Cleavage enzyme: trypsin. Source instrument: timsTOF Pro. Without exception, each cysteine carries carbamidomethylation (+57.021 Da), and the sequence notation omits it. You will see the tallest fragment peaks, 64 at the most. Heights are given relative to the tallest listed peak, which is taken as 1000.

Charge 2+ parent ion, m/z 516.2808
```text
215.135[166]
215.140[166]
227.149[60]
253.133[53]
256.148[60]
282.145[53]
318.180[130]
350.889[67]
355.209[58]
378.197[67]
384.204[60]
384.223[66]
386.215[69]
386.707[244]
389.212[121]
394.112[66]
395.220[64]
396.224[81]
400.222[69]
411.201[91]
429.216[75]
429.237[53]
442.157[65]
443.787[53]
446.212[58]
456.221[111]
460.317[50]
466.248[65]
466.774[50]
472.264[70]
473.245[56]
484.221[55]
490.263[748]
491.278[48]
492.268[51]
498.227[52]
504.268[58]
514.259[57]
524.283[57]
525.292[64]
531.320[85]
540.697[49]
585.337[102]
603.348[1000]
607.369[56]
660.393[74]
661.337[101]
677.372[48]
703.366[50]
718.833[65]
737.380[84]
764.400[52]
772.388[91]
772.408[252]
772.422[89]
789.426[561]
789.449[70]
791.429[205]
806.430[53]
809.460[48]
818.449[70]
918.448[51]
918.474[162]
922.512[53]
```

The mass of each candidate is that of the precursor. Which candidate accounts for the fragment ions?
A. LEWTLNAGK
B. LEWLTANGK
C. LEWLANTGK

The answer is B, LEWLTANGK. Matches (b and y ions) = 6 for A, 8 for B and 6 for C.

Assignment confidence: 0.99
Fragment annotation: y6 603.348; y5 490.263; y7 789.426; y7-NH3 772.408; y7-NH3^2 386.707; a2 215.140; y8 918.474; y3 318.180; y4 389.212; y6-H2O 585.337; b3-H2O 411.201; b3 429.216; y7-H2O^2 386.215; int. LTAN 400.222; y7^2 395.220; b4-H2O 524.283